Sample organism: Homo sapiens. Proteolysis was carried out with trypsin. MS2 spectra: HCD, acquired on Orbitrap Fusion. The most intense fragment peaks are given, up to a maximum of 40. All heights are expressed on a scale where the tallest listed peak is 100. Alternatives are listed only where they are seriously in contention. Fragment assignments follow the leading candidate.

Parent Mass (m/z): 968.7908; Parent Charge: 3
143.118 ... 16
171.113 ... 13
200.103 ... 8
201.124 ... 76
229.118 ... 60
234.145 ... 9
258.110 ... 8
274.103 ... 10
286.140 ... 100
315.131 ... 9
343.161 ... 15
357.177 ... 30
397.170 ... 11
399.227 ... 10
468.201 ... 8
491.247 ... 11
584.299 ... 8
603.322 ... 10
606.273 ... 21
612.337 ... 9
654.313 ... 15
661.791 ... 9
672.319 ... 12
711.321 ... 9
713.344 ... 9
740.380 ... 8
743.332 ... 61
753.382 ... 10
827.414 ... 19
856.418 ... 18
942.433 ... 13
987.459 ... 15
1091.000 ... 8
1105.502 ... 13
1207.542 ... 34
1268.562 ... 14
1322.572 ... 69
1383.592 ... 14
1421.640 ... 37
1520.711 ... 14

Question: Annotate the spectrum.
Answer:
* 234.145 = y(2)+
* 491.247 = y(4)+
* 606.273 = y(5)+
* 743.332 = y(6)+
* 856.418 = y(7)+
* 987.459 = y(8)+
* 1207.542 = y(10)+
* 1322.572 = y(11)+
* 661.791 = y(11)++
* 1421.640 = y(12)+
* 711.321 = y(12)++
* 1520.711 = y(13)+
* 229.118 = b(2)+
* 286.140 = b(3)+
* 399.227 = b(4)+
* 672.319 = b(7)+
* 654.313 = b(7)-H2O+
* 753.382 = b(8)-H2O+
* 201.124 = a(2)+
* 143.118 = LG-CO internal
* 171.113 = LG internal
* 200.103 = AQ internal
* 258.110 = QE internal
* 274.103 = GDT internal
* 315.131 = DAQ internal
* 343.161 = GLGD internal
* 357.177 = GLDA internal

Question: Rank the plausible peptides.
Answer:
1) DLGLGDTVEGLDAQVVN[Deamidated]GYMIHDQESK - confident, 99%